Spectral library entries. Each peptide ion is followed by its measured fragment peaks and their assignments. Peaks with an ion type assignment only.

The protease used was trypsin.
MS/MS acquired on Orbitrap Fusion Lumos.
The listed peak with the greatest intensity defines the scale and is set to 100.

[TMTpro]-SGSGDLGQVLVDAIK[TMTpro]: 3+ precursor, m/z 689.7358
186.087 7 <internal GQ>
213.160 4 <internal VL>
286.139 4 <internal GDL>
299.171 6 <internal LGQ>
305.215 3 <whole tag>
328.186 6 <internal LVD>
392.247 4 <b1>
399.222 4 <internal LVDA>
451.320 89 <y1>
536.298 4 <b3>
564.403 39 <y2>
593.322 4 <b4>
635.442 21 <y3>
708.348 100 <b5>
750.467 45 <y4>
821.431 32 <b6>
849.537 19 <y5>
878.451 23 <b7>
962.615 13 <y6>
978.518 6 <a8>
1006.510 45 <b8>
1077.584 4 <a9>
1105.577 14 <b9>
1218.668 4 <b10>
Conf.: 99%

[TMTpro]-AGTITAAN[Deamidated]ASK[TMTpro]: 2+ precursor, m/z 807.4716
305.214 13 <whole tag>
348.259 6 <a1>
376.253 26 <b1>
433.273 11 <b2>
451.320 21 <y1>
534.323 32 <b3>
538.351 21 <y2>
609.390 100 <y3>
647.408 34 <b4>
724.416 62 <y4>
730.440 7 <b5-H2O>
748.455 35 <b5>
795.451 25 <y5>
798.467 12 <precursor-H2O 2+>
801.477 8 <b6-H2O>
819.490 32 <b6>
866.489 22 <y6>
890.524 33 <b7>
967.539 32 <y7>
1005.554 58 <b8>
1076.593 14 <b9>
1080.622 10 <y8>
1238.692 12 <y10>
Conf.: 99%

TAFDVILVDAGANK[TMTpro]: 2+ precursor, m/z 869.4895
173.092 12 <b2>
213.159 8 <internal VI>
263.102 12 <internal FD>
305.214 13 <whole tag>
320.160 7 <b3>
328.186 14 <internal DVI>
334.139 17 <internal AFD>
362.171 15 <internal FDV>
417.176 17 <b4-H2O>
433.205 13 <internal AFDV>
435.187 57 <b4>
441.270 7 <internal DVIL>
451.320 42 <y1>
475.255 8 <internal FDVI>
506.259 25 <a5>
516.244 33 <b5-H2O>
534.255 48 <b5>
565.362 45 <y2>
629.328 22 <b6-H2O>
636.399 30 <y3>
647.339 30 <b6>
693.421 80 <y4>
742.411 10 <b7-H2O>
760.424 12 <b7>
764.458 59 <y5>
862.460 8 <y6-NH3>
879.483 100 <y6>
978.553 62 <y7>
1091.638 52 <y8>
1204.719 26 <y9>
Conf.: 99%

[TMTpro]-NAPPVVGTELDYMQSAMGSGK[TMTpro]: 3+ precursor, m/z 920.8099
231.096 8 <internal TE>
305.213 13 <whole tag>
419.255 27 <b1>
451.319 24 <y1>
462.298 9 <a2>
490.292 71 <b2>
508.339 34 <y2>
587.344 13 <b3>
595.372 23 <y3>
634.381 8 <y4-H2O>
652.391 74 <y4>
755.471 8 <a5>
783.463 100 <b5>
854.470 20 <y6>
882.533 64 <b6>
939.557 16 <b7>
941.493 29 <y7>
1040.598 13 <b8>
1169.641 11 <b9>
1397.761 12 <b11>
Conf.: 99%